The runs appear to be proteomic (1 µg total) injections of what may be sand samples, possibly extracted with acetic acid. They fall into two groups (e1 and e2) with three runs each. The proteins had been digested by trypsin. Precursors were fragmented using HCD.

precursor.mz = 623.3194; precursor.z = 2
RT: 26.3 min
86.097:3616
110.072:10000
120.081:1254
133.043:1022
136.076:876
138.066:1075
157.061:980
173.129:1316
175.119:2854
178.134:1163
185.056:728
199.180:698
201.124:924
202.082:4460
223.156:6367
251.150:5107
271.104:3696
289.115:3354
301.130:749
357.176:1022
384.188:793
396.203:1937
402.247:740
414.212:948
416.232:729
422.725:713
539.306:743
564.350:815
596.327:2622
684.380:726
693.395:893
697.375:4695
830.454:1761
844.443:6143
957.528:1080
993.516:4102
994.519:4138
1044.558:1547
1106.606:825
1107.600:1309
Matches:
1. SNSLFTGHNLR - 0.99
Modified residues: none
Theoretical neutral mass: 1244.6262 Da
Error: -1.6 ppm
Share of listed intensity explained: 59%
Backbone bonds with an ion: 8 of 10
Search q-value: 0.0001
Neutral mass: 1244.624 Da
Stretches of unproven order: S1-N2, N9-L10
Annotation:
- imm L/I, 86.097
- imm H, 110.072
- imm F, 120.081
- int SL-CO, 173.129
- y1, 175.119
- b2-NH3, 185.056
- int SL, 201.124
- b2, 202.082
- b3-H2O, 271.104
- b3, 289.115
- b4-H2O, 384.188
- y3, 402.247
- y7-NH3++, 414.212
- y7++, 422.725
- y4, 539.306
- y5, 596.327
- y6, 697.375
- y7, 844.443
- y8, 957.528
- y9, 1044.558